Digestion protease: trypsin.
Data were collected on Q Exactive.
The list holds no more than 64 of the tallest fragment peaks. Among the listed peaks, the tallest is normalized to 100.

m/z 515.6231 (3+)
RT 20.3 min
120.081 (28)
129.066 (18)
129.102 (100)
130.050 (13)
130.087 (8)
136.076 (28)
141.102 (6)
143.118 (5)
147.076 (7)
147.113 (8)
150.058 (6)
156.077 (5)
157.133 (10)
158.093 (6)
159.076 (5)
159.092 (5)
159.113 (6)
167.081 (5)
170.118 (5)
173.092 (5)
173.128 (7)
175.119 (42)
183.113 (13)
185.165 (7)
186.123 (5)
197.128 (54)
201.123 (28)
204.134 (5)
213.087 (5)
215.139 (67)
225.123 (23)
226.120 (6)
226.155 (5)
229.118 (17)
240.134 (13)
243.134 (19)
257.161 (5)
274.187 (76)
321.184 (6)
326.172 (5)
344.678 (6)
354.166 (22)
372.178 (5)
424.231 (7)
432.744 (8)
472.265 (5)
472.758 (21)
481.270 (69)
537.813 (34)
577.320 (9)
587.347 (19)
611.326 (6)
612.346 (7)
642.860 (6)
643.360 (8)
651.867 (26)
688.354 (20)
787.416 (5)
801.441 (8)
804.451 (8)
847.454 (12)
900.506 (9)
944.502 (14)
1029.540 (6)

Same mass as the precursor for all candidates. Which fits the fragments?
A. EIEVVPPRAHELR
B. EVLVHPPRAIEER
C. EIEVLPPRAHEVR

The peptide is EIEVLPPRAHEVR (C).

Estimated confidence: almost certain, 99%
Peak identities: 158.093 -> y1-NH3, 175.119 -> y1, 201.123 -> internal EV-CO, 215.139 -> a2, 225.123 -> b2-H2O, 229.118 -> internal EV, 243.134 -> b2, 257.161 -> y2-NH3, 274.187 -> y2, 354.166 -> b3-H2O, 372.178 -> b3, 424.231 -> y7-NH3++, 432.744 -> y7++, 472.265 -> y8-H2O++, 472.758 -> y8-NH3++, 481.270 -> y8++, 537.813 -> y9++, 587.347 -> y10++, 611.326 -> y5, 642.860 -> y11-H2O++, 643.360 -> y11-NH3++, 651.867 -> y11++, 688.354 -> internal PPRAHE, 847.454 -> y7-NH3, 944.502 -> y8-NH3